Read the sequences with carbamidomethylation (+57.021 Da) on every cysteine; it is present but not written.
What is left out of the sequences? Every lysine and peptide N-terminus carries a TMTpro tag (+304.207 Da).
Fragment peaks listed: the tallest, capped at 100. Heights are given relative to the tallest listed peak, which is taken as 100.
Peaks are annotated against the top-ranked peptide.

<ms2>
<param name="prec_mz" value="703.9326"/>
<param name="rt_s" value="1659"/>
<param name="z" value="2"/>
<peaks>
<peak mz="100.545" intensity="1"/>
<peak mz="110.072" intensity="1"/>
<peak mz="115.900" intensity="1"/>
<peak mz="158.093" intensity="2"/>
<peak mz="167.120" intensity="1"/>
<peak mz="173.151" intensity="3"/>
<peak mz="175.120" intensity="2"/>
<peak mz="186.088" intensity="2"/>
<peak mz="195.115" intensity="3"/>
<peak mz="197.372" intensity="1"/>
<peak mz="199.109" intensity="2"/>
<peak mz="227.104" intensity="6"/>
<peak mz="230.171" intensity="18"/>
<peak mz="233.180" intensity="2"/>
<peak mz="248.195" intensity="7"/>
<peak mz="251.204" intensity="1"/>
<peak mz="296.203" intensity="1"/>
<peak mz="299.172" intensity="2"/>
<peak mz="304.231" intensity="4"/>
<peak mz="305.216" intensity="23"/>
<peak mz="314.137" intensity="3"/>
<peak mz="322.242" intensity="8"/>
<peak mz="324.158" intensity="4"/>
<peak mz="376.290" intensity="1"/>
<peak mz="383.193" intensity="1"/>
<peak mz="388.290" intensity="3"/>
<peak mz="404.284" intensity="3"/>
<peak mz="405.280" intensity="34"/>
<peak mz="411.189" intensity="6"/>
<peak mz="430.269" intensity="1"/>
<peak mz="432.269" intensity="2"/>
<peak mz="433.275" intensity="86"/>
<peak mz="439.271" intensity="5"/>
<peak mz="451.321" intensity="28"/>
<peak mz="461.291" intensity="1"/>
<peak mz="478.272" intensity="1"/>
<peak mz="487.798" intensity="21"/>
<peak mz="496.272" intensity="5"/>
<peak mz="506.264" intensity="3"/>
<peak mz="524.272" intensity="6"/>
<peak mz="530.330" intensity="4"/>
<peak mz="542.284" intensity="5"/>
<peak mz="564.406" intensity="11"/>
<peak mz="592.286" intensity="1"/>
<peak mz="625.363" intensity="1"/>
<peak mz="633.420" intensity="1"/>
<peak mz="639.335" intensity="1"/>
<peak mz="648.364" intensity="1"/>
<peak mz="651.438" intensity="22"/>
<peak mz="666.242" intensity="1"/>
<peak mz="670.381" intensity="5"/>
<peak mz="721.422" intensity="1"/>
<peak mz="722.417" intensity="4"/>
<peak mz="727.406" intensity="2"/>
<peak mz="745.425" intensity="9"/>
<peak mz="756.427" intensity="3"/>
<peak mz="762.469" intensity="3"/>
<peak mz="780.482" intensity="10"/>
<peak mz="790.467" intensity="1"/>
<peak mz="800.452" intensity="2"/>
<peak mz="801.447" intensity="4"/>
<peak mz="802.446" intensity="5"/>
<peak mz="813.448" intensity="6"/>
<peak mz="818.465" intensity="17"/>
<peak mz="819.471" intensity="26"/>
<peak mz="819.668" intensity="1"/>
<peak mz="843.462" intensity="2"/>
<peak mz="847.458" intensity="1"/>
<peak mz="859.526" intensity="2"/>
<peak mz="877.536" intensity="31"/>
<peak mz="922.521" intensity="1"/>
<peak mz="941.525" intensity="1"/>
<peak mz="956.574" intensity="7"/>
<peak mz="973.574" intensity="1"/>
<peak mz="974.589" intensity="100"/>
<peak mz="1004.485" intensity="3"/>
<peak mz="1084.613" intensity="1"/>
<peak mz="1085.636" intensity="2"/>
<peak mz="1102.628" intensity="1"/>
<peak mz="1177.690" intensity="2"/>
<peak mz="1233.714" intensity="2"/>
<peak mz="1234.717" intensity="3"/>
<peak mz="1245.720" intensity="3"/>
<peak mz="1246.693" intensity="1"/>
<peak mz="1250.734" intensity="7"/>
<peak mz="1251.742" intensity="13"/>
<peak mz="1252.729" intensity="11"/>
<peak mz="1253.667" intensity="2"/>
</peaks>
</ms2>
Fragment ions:
974.589	y6
433.275	b1
405.280	a1
877.536	y5
451.321	y1
305.216	tag ion
651.438	y3
487.798	y6++
564.406	y2
780.482	y4
956.574	y6-H2O
524.272	PPESL internal
411.189	PPES internal
227.104	PE internal
439.271	y5++
324.158	PPE internal
530.330	b2
195.115	PP internal
314.137	PES internal
756.427	b4
762.469	y4-H2O
199.109	PE-CO internal
843.462	b5
859.526	y5-H2O
167.120	PP-CO internal
430.269	y5-H2O++
ID: QPPESLK
Conf.: 99%
Precursor mass error: +5.7 ppm
Bond coverage: 6 of 6
Species: Mus musculus
Neutral mass: 1405.851 Da

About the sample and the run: Organism: Mus musculus. Conditions of this sample: material: medial prefrontal cortex. The protease here was trypsin. Acquisition was done on Orbitrap Fusion Lumos.